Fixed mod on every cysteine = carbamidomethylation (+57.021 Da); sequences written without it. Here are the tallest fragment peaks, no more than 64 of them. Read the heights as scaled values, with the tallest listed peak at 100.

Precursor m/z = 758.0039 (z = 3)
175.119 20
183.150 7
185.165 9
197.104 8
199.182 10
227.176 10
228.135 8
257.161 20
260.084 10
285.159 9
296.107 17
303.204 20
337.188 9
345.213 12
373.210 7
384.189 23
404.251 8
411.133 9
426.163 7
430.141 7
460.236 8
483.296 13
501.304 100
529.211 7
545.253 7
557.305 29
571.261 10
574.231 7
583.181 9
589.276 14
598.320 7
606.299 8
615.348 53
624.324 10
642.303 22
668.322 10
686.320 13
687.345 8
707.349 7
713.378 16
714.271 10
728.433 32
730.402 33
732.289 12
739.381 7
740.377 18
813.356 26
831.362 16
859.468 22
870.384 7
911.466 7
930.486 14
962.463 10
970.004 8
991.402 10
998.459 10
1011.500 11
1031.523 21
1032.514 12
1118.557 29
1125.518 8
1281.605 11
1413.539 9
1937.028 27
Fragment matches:
y2 +K[+27.9949]K	303.204
y3 +T	404.251
y4 +P	501.304
y5 +N	615.348
y6 +L	728.433
y7 +M	859.468
y9 +GD	1031.523
y10 +S	1118.557
y11 +Y	1281.605
b4	285.159
b6 +CE	574.231
b9 +GTV	831.362
b10 +C	991.402
b14	1413.539
y4-H2O	483.296
y5-NH3	598.320
b9-H2O	813.356
a4	257.161
int LN	228.135
int CYS	411.133
Peptide: AGGVCEGTVCYSGDMLNPTK[+27.9949]K
Conf.: 90%
Formula: C93H150N26O34S3
Share of listed intensity explained: 45%
Cleavages seen: 12 of 20
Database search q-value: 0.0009
Protein: Pyruvate carboxylase (SMACR_05967, A0A8S8ZUM7)
Species: Sordaria macrospora
Residues whose order the peaks leave open: A1-V4, C5-E6, G7-V9, G13-D14, K20-K21

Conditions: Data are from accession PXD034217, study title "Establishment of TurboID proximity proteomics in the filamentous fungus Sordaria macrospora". organism=Sordaria macrospora. Recorded for this sample: material: mycelium; medium: Sordaria Westergaard's medium with 50 nM biotin and 40 mg/L arginine; time: 4 days growth; treatment: biotin boost 10 µM, 30 min; extract: biotin affinity purification (Strep-Tactin). Peptides were generated by digestion with trypsin. MS used: Q Exactive HF. Note that fragments of known charge are reported as if singly charged.